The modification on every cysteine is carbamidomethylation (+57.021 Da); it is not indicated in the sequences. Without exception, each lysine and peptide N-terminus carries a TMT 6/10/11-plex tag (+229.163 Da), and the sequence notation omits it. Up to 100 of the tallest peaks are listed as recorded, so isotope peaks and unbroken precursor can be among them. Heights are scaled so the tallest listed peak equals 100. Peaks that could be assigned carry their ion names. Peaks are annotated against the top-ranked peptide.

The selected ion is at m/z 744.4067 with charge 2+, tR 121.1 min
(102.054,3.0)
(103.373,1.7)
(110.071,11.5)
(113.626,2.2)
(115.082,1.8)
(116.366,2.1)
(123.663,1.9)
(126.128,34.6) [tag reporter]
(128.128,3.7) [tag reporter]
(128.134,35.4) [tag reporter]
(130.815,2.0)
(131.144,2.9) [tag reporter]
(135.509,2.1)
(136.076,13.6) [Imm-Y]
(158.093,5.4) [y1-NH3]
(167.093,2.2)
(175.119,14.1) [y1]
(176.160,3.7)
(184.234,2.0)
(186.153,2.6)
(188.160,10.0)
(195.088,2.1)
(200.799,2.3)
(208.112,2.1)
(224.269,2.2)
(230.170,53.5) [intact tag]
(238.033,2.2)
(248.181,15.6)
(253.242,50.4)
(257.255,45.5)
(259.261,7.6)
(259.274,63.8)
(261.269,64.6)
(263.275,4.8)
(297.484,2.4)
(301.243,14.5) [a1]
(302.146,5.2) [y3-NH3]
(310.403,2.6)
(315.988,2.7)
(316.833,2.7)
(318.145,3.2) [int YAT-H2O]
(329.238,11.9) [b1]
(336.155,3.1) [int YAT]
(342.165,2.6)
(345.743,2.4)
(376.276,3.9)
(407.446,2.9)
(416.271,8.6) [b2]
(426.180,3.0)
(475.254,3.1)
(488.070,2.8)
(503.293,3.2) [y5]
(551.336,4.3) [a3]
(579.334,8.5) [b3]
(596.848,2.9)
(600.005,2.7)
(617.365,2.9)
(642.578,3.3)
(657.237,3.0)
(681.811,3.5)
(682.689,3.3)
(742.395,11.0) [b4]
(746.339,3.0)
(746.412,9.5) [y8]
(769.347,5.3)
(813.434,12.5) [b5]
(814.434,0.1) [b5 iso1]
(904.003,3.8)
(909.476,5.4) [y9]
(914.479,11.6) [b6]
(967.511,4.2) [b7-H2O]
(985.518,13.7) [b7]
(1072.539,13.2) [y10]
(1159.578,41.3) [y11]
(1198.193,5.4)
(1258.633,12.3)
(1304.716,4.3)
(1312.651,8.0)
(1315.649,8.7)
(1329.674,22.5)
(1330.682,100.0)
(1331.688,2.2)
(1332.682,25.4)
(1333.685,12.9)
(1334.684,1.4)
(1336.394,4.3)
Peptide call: VSYYATALAGSR
Probability correct: 0.99
Modified residues: only the fixed ones
Molecular formula: C64[13C]4H107N16[15N]O20
Precursor mass error: +0.4 ppm
Explained intensity: 37%
Bond coverage: 8 of 11
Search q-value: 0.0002
Organism: Mytilus galloprovincialis
Measured neutral mass: 1486.799 Da
Order not shown by the fragments: L8-S11

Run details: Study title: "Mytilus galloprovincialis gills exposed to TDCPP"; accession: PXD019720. Source organism: Mytilus galloprovincialis. The sample: run type: fraction series; material: gills; mixed conditions: control, solvent control (acetone) and TDCPP 10 µg/L at 7 and 28 days; extract: high pH reversed-phase peptide fraction; fraction: fraction 7. The digest was prepared with trypsin. The instrument was LTQ Orbitrap Elite.